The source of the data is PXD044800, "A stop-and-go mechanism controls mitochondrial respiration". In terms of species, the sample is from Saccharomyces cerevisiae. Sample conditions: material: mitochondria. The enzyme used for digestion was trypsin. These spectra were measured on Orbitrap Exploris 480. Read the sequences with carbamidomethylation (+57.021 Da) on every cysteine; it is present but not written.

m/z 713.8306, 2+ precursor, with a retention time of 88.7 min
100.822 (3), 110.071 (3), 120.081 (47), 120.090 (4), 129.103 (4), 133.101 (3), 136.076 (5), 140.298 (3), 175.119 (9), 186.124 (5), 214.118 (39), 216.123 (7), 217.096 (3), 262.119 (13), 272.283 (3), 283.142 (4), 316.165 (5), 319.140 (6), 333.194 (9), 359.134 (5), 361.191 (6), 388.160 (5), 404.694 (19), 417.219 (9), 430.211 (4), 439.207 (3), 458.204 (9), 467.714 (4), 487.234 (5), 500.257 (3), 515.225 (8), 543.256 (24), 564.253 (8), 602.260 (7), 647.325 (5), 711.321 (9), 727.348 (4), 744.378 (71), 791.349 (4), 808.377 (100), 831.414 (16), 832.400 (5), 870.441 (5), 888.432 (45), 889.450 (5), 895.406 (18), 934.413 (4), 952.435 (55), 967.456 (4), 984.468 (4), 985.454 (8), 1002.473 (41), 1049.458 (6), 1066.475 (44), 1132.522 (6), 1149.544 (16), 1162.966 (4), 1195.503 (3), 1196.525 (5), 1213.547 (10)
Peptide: GGVFNGSPFM[Oxidation]NQR
Reliability: near certain, 99%
Error: +0.5 ppm | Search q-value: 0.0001 | Source protein: PUP1 protein homolog (YIL077C, P40508) | Order taken from the database: G1-V3, N11-Q12
Explained peaks:
100.822 3 ?
110.071 3 ?
120.081 47 Imm-F
120.090 4 ?
129.103 4 ?
133.101 3 ?
136.076 5 ?
140.298 3 ?
175.119 9 y1
186.124 5 a3
214.118 39 b3
216.123 7 ?
217.096 3 ?
262.119 13 int. FN
272.283 3 ?
283.142 4 ?
316.165 5 ?
319.140 6 int. FNG
333.194 9 a4
359.134 5 ?
361.191 6 b4
388.160 5 ?
404.694 19 y6²⁺
417.219 9 y3
430.211 4 ?
439.207 3 y7-H2O²⁺
458.204 9 b5-NH3
467.714 4 y8-H2O²⁺
487.234 5 ?
500.257 3 y4-CH4SO
515.225 8 b6-NH3
543.256 24 ?
564.253 8 y4
602.260 7 b7-NH3
647.325 5 y5-CH4SO
711.321 9 y5
727.348 4 ?
744.378 71 y6-CH4SO
791.349 4 y6-NH3
808.377 100 y6
831.414 16 y7-CH4SO
832.400 5 ?
870.441 5 ?
888.432 45 y8-CH4SO
889.450 5 ?
895.406 18 y7
934.413 4 y8-H2O
952.435 55 y8
967.456 4 ?
984.468 4 ?
985.454 8 ?
1002.473 41 y9-CH4SO
1049.458 6 y9-NH3
1066.475 44 y9
1132.522 6 ?
1149.544 16 y10-CH4SO
1162.966 4 ?
1195.503 3 ?
1196.525 5 y10-NH3
1213.547 10 y10